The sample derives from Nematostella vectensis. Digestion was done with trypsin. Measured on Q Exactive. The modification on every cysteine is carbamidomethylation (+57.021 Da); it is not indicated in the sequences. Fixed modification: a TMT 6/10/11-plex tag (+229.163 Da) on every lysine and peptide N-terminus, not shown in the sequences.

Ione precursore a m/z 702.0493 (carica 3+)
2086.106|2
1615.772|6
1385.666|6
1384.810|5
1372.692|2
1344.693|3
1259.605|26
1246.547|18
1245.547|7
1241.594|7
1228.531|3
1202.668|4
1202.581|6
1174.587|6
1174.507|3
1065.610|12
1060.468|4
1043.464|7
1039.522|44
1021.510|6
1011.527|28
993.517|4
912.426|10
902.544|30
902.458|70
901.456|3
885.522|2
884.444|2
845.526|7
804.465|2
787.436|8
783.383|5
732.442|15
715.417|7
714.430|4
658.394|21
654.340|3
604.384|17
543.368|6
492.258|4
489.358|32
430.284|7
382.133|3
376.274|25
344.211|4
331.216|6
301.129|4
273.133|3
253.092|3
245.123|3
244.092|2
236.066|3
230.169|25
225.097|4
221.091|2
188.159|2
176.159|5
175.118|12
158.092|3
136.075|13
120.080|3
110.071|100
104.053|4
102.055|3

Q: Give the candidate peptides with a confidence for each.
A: TVLDEDHYGLQDIK
Confidence: 99%

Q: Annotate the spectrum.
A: 110.071 [imm H], 902.458 [b6+], 1039.522 [b7+], 489.358 [y2+], 902.544 [y6+], 1011.527 [a7+], 1259.605 [b9+], 230.169 [intact tag], 376.274 [y1+], 658.394 [b4+], 604.384 [y3+], 732.442 [y4+], 136.075 [imm Y], 1065.610 [y7+], 787.436 [b5+], 1241.594 [b9-H2O+], 715.417 [y4-NH3+], 430.284 [b2+], 845.526 [y5+], 1202.581 [b8+], 1174.587 [a8+], 331.216 [b1+], 543.368 [b3+], 1021.510 [b7-H2O+], 1615.772 [b12+], 714.430 [y4-H2O+], 225.097 [DH-CO internal], 1202.668 [y8+], 301.129 [HY internal], 273.133 [HY-CO internal], 102.055 [imm E], 382.133 [EDH internal], 253.092 [DH internal], 1344.693 [a10+], 1372.692 [b10+], 221.091 [YG internal], 884.444 [b6-H2O+], 244.092 [QD internal], 885.522 [y6-NH3+]